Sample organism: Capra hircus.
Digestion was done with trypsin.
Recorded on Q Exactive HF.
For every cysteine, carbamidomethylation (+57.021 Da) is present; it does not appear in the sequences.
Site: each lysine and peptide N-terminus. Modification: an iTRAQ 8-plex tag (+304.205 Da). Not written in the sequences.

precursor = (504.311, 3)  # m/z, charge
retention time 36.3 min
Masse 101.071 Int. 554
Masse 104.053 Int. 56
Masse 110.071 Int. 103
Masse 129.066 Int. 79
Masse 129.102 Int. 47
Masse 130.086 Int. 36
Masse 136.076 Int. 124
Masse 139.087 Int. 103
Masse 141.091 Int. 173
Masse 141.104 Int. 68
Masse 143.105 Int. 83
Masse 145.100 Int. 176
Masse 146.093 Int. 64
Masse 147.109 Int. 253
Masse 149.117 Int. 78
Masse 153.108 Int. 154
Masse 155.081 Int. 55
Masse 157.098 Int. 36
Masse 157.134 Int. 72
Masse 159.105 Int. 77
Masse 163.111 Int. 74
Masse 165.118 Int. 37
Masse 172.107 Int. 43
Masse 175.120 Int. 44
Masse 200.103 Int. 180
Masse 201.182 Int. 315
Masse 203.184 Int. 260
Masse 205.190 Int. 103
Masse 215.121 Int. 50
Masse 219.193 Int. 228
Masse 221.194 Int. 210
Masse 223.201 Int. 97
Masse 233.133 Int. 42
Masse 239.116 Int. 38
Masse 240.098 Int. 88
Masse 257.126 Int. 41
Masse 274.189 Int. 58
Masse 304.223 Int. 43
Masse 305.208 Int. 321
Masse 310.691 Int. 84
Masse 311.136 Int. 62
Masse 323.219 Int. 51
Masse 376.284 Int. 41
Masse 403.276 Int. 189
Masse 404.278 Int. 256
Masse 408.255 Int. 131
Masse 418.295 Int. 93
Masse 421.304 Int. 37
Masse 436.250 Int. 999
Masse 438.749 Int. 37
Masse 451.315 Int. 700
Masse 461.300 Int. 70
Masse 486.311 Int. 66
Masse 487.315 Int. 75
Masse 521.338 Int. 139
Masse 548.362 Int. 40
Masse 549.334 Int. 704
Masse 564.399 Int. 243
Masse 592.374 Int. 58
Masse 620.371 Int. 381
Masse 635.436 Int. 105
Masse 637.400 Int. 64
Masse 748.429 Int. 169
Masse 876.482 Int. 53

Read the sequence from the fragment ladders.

The precursor ion at m/z 504.311 carries charge 3+, so its neutral mass is 1509.911 Da.

Beginning at water plus a proton (19.018), read the y ions from the C-terminus:
y1 451.315: +432.297 = K(+304.21)
y2 564.399: +113.084 = L/I
y3 635.436: +71.037 = A
Mass difference, last y ion to MH+: 875.48 = a gap, not read here

b series, read from the N-terminus, starting from a proton (1.007):
b1 436.250: +435.243 = M with the terminal +304.21
b2 549.334: +113.084 = L/I
b3 620.371: +71.037 = A
b4 748.429: +128.058 = Q
b5 876.482: +128.053 = Q
From the last b ion up to MH+ less water: 616.43 = a gap, not read here

The peptide MLAQQAIK is the match, with a theoretical mass of 1509.916 Da. The ladders do not distinguish L from I.

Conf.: near certain
Fragment ions:
436.250,b1+
549.334,b2+
451.315,y1+
101.071,imm. Q
620.371,b3+
305.208,whole tag
564.399,y2+
748.429,b4+
521.338,a2+
408.255,a1+
635.436,y3+
592.374,a3+
274.189,y2-NH3++
104.053,imm. M
876.482,b5+